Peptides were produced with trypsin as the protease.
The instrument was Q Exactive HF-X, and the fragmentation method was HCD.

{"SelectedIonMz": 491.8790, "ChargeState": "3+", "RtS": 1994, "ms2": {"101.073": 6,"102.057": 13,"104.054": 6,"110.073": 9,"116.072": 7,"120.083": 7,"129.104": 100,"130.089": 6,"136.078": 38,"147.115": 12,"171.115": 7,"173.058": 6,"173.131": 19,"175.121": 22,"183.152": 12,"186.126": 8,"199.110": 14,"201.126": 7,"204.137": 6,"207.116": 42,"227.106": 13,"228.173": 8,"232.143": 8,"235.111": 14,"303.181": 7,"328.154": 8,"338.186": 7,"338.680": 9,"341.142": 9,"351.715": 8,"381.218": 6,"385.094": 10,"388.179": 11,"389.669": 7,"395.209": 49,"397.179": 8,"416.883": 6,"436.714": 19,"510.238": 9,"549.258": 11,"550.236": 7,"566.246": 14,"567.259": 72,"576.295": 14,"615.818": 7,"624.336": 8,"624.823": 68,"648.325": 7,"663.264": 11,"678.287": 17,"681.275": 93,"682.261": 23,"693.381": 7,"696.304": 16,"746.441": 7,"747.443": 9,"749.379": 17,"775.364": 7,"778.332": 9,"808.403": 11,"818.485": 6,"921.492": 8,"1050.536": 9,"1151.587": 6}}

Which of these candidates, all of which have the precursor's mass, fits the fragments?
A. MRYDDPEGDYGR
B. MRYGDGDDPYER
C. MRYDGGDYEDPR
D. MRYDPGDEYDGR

Answer: A

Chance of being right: 99%
Ion assignments:
175.12: y1
232.14: y2
395.21: y3
510.24: y4
567.26: y5
696.30: y6
397.18: y7++
566.25: b4
681.28: b5
341.14: b5++
778.33: b6
389.67: b6++
550.24: y5-NH3
678.29: y6-H2O
388.18: y7-H2O++
663.26: b5-H2O
102.06: imm. E
104.05: imm. M
136.08: imm. Y
Likely also present: KVPTEIDQKFDR/3 at m/z 492.61, with b2 228.17, y5 693.38, y6 808.40, y7 921.49, y8 1050.54, y9 1151.59